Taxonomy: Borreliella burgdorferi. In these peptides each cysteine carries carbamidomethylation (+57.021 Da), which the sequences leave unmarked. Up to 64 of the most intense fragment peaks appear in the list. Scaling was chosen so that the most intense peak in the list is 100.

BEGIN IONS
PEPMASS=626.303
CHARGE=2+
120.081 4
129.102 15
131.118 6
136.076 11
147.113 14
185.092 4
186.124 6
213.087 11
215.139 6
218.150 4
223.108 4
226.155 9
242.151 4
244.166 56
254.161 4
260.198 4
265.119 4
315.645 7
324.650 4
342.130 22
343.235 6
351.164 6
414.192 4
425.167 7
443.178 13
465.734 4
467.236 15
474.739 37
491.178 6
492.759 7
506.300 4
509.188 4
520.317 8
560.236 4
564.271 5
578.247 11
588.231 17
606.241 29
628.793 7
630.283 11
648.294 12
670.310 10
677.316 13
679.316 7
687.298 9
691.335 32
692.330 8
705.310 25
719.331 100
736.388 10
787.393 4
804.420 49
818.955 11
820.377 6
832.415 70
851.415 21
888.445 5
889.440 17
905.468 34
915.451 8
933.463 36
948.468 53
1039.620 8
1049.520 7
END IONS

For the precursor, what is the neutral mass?
The calculation (m/z − 1.00728) × 2 returns 1250.591 Da.

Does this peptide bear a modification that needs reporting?
Yes. Modification(s): acetylation on the N-terminus.

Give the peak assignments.
147.113 is y1 | 832.415 is y8 | 933.463 is y9 | 467.236 is y9^2+ | 648.294 is b5 | 719.331 is b6 | 129.102 is y1-H2O | 351.164 is y7-H2O^2+ | 915.451 is y9-H2O | 630.283 is b5-H2O | 691.335 is a6 | 414.192 is int. LDAN | 120.081 is F immonium | 692.330 is a6 iso1

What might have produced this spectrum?
- (ac)-FETLDANQGSK, probability 90%

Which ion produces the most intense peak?
m/z 719.331 corresponds to b6, i.e. the first 6 residues (FETLDA), charge 1+.

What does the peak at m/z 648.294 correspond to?
m/z: 648.294 | Ion: b5 | Description: the first 5 residues (FETLD), charge 1+

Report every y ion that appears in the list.
y1, y8 and y9.

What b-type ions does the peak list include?
b5 and b6.